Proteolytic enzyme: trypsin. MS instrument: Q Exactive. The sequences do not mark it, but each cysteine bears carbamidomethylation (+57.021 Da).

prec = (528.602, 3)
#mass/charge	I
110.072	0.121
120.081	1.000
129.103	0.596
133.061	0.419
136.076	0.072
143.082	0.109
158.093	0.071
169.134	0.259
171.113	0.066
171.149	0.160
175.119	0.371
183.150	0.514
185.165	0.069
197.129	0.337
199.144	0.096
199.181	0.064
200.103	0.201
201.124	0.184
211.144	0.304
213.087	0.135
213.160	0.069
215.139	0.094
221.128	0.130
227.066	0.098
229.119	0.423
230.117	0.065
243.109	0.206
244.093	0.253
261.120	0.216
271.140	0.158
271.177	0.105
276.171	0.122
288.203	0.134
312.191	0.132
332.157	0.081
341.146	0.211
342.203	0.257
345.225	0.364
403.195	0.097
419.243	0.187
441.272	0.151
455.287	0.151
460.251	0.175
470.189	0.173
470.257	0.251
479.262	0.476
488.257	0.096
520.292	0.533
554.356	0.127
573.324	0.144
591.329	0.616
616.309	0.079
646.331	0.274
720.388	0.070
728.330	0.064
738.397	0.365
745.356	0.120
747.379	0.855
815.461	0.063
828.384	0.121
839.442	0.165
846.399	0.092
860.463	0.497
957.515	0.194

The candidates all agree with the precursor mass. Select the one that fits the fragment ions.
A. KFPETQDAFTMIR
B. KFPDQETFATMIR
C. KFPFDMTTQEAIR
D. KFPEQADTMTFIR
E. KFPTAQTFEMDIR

The answer is B, KFPDQETFATMIR.

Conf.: almost certain
Ions assigned: immonium F 120.08, y5 591.33, y4 520.29, y1 175.12, y6 738.40, a3 345.23, int PDQ 341.15, y3 419.24, int PDQE 470.19, y7 839.44, y5-H2O 573.32, y2 288.20, b2 276.17, b7-H2O 828.38, b6 745.36, y2-NH3 271.18, b7 846.40, b5 616.31, y1-NH3 158.09, y6-H2O 720.39, b6-NH3 728.33
Likely interfering peptide: VPLTWDGLR (2+, m/z 528.79): b2 197.13, y4 460.25, y5 646.33, y6 747.38, y7 860.46, y8 957.52